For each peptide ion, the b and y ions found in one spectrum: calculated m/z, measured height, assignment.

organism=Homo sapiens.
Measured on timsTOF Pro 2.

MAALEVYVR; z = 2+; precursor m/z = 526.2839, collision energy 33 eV
274.122 47 b3
274.187 41 y2
437.251 36 y3
536.319 56 y4
665.362 100 y5
778.446 69 y6
849.483 32 y7
920.520 83 y8

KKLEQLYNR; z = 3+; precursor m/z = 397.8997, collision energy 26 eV
289.162 46 y2
452.225 44 y3
499.324 51 b4
565.309 100 y4
627.382 27 b5
693.368 28 y5
740.466 14 b6
822.410 36 y6
935.495 48 y7

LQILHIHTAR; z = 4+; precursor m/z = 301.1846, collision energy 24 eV
242.150 24 b2
246.156 20 y2
347.204 23 y3
367.706 23 y6 2+
484.263 100 y4
597.347 75 y5
734.406 40 y6
847.490 9 y7

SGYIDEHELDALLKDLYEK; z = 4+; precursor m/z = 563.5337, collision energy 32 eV
439.219 100 y3
466.193 75 b8 2+
511.300 54 y8 2+
536.235 85 b5
552.303 61 y4
667.330 51 y5
725.395 60 y12 2+
793.925 77 y13 2+
795.425 61 y6
908.509 73 y7
915.960 94 y15 2+
972.502 45 y16 2+
1021.593 51 y8
1092.630 35 y9